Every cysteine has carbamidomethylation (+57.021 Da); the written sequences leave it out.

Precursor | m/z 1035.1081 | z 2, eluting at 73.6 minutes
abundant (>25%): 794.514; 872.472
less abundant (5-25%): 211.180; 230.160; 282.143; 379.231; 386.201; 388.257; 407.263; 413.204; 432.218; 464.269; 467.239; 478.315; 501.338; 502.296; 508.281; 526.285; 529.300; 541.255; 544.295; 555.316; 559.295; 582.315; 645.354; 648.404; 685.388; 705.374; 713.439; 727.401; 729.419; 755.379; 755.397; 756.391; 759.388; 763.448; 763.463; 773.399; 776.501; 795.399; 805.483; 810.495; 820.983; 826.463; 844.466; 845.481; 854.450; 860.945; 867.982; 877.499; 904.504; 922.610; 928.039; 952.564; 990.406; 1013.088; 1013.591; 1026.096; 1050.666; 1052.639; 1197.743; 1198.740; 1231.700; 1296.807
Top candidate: TLESLTGAVFQKPPVIAAVK (high)
PTMs: none
Molecular formula: C96H161N23O27
Error: +4.1 ppm
Share of listed intensity explained: 51%
Bond coverage: 10 of 19
Measured neutral mass: 2068.202 Da
Order not shown by the fragments: T1-L2, E3-L5, G7-A8, P13-V15, A17-K20
Explained peaks: 388.257 is y4; 407.263 is internal-PPVI; 413.204 is b4-H2O; 501.338 is y5; 526.285 is b5-H2O; 544.295 is b5; 645.354 is b6; 755.397 is b8-H2O; 763.463 is y15^2; 773.399 is b8; 794.514 is y8; 854.450 is b9-H2O; 867.982 is b17-H2O^2; 872.472 is b9; 922.610 is y9; 928.039 is y18^2; 1026.096 is parent-H2O^2; 1050.666 is y10; 1197.743 is y11; 1296.807 is y12

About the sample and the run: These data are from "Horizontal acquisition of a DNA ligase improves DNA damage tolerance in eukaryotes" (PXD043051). The sample is from Adineta vaga. Recorded for this sample: material: whole animal soluble protein extract. The digesting enzyme was trypsin. MS instrument: timsTOF Pro.